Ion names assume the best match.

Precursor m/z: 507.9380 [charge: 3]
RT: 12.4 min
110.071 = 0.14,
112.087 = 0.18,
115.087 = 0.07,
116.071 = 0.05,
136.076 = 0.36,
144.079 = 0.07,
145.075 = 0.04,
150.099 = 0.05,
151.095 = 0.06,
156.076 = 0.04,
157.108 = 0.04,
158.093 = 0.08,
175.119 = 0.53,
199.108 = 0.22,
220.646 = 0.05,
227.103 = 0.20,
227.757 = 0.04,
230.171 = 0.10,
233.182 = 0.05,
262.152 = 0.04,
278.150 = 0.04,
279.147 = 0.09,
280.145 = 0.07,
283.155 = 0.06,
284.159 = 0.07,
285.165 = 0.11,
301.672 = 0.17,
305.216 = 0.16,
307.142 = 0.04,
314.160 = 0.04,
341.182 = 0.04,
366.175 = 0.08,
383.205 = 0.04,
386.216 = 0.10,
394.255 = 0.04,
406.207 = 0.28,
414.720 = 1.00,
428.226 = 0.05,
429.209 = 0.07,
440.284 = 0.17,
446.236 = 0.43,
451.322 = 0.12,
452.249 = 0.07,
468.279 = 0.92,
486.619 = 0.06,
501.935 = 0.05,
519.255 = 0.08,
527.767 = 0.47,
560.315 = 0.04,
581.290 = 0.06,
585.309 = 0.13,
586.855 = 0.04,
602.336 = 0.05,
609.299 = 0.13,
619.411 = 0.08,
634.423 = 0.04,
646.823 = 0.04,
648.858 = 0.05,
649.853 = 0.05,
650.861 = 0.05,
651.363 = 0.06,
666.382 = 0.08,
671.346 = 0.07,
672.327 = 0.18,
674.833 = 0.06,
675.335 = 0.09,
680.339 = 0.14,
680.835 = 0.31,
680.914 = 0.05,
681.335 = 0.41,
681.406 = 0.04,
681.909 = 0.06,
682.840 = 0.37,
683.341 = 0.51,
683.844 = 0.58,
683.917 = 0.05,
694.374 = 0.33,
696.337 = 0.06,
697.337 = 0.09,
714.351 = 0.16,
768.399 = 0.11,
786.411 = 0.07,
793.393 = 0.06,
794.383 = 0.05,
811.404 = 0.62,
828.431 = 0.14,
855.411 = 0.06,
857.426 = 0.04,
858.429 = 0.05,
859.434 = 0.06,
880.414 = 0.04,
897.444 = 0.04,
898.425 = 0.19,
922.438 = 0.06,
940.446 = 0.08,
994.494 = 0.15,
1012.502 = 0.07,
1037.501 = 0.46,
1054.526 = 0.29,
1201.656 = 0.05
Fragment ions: 175.12: y1 | 262.15: y2 | 446.24: y4 | 602.34: y5 | 301.67: y5^2 | 828.43: y7 | 414.72: y7^2 | 1054.53: y9 | 527.77: y9^2 | 468.28: b1 | 694.37: b3 | 157.11: y1-H2O | 158.09: y1-NH3 | 428.23: y4-H2O | 429.21: y4-NH3 | 585.31: y5-NH3 | 714.35: y6-NH3 | 811.40: y7-NH3 | 406.21: y7-NH3^2 | 940.45: y8-NH3 | 1037.50: y9-NH3 | 519.26: y9-NH3^2 | 440.28: a1 | 666.38: a3 | 501.94: precursor-H2O^3 | 199.11: internal PE-CO | 227.10: internal PE | 383.21: internal PER | 609.30: internal PEPER | 112.09: R-NH3 immonium | 136.08: Y immonium | 305.22: whole tag
Best hit: (tmtpro)-YPEPERPSSR
Probability correct: 0.99
Modified residues: a TMTpro tag on the N-terminus
Molecular formula: C60[13C]7H105N17[15N]2O21
Error: +0.9 ppm
Explained intensity: 55%
Bond coverage: 6 of 9
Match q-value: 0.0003
Protein match: Protein transport protein Sec16A (SEC16A, O15027)
Measured neutral mass: 1520.792 Da
Order taken from the database: P2-E3, P4-E5, P7-S8

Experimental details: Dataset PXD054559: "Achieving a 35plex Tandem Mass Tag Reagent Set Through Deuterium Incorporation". Organism of origin: Homo sapiens. Conditions of this sample: material: cells. Digest: trypsin. Fragmentation: HCD.